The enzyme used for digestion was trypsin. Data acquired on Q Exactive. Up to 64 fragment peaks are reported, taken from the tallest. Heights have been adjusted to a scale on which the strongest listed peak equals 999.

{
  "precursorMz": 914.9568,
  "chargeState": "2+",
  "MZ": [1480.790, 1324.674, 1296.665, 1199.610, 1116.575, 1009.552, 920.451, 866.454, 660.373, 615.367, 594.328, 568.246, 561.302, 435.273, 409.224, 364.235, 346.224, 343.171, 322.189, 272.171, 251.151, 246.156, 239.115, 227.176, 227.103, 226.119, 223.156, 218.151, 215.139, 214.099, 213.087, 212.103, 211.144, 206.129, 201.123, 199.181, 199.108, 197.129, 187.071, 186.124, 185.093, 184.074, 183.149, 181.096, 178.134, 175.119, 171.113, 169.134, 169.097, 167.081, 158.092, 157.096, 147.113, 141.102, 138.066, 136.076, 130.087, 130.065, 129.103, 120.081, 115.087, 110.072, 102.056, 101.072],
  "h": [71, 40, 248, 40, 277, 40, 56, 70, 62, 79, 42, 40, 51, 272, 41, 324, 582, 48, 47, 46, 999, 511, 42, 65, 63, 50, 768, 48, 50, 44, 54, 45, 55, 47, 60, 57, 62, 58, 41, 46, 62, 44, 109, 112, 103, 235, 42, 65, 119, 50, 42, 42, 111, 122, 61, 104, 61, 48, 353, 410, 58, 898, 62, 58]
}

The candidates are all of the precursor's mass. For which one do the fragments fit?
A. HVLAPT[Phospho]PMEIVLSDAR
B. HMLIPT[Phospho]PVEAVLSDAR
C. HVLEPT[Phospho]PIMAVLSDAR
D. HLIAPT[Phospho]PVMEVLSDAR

It's D: HLIAPT[Phospho]PVMEVLSDAR.

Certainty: very strong, 99%
Ions assigned: 102.056 immonium E | 110.072 immonium H | 141.102 int. AP-CO | 158.092 y1-NH3 | 169.097 int. AP | 169.134 int. PV-CO | 175.119 y1 | 187.071 int. DA | 197.129 int. PV | 199.181 int. LI-CO | 201.123 int. LS | 223.156 a2 | 227.176 int. LI | 246.156 y2 | 251.151 b2 | 343.171 y3-H2O | 346.224 b3-H2O | 364.235 b3 | 435.273 b4 | 561.302 y5 | 615.367 b6-H3PO4 | 660.373 y6 | 920.451 y8 | 1116.575 y10 | 1199.610 y11-H3PO4 | 1296.665 y12-H3PO4 | 1480.790 y14-H3PO4